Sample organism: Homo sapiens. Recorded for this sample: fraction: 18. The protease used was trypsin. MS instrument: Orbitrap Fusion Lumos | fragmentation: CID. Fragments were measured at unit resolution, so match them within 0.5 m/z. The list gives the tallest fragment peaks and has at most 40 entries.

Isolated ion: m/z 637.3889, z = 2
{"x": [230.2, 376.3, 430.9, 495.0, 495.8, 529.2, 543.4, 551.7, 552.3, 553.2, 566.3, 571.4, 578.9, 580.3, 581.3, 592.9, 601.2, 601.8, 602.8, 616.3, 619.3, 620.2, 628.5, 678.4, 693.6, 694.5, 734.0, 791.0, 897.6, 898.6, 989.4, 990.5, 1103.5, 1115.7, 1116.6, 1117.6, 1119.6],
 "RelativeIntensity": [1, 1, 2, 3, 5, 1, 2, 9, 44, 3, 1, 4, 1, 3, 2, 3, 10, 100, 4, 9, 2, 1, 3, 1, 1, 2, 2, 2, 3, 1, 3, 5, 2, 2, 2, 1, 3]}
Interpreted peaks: 376.3 -> y1; 580.3 -> y3; 628.5 -> precursor-H2O++; 897.6 -> y6
Ranking:
1. [TMT6plex]-FGFIGFK[TMT6plex] (good, 90%)
Modifications: a TMT 6/10/11-plex tag on the N-terminus and a TMT 6/10/11-plex tag on K7; Molecular formula: C59[13C]8H98N10[15N]2O12; Theoretical neutral mass: 1272.7636 Da; Protein: Probable RNA-binding protein 19 (RBM19, Q9Y4C8); Position in protein: 44-50; Species: Homo sapiens; Observed mass: 1272.763 Da